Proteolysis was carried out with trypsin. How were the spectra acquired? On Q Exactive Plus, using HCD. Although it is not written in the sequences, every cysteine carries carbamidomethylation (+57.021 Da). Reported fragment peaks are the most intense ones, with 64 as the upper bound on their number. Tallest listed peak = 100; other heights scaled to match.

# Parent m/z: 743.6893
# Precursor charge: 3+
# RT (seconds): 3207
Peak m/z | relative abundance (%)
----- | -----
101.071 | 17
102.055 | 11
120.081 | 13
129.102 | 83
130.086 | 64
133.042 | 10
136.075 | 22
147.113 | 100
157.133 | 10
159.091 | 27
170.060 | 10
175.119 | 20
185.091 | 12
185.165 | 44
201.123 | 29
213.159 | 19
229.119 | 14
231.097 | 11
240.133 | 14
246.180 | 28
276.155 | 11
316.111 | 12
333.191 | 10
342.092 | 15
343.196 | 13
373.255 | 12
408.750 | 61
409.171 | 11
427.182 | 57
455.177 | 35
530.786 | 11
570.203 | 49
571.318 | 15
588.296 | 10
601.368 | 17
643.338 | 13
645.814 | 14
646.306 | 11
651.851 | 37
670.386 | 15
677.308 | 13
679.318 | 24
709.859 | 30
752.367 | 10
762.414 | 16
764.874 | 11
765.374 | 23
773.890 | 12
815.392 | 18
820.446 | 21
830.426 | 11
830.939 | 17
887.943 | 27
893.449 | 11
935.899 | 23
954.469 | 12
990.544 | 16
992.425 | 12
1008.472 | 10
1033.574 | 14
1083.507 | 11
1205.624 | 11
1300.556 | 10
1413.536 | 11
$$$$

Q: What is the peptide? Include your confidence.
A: [-17.0265]-QDDIDLQKDDEDTREALVK (prob. 99%)

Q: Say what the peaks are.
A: immonium Q at 101.071 | immonium E at 102.055 | y1-H2O+ at 129.102 | y1-NH3+ at 130.086 | y1+ at 147.113 | y2+ at 246.180 | b3+ at 342.092 | y7++ at 408.750 | a4+ at 427.182 | b4+ at 455.177 | y9++ at 530.786 | b5+ at 570.203 | y10++ at 588.296 | y11++ at 645.814 | y12++ at 709.859 | y13-H2O++ at 764.874 | y13-NH3++ at 765.374 | y13++ at 773.890 | y14++ at 830.426 | y15++ at 887.943 | b16++ at 935.899

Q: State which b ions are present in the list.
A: b3, b4, b5 and b16.

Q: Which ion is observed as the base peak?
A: At m/z 147.113: y1+, corresponding to the last residue (K), charge 1+.

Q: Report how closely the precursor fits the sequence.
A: Since the calculated m/z is 743.6888, the error works out to +0.7 ppm.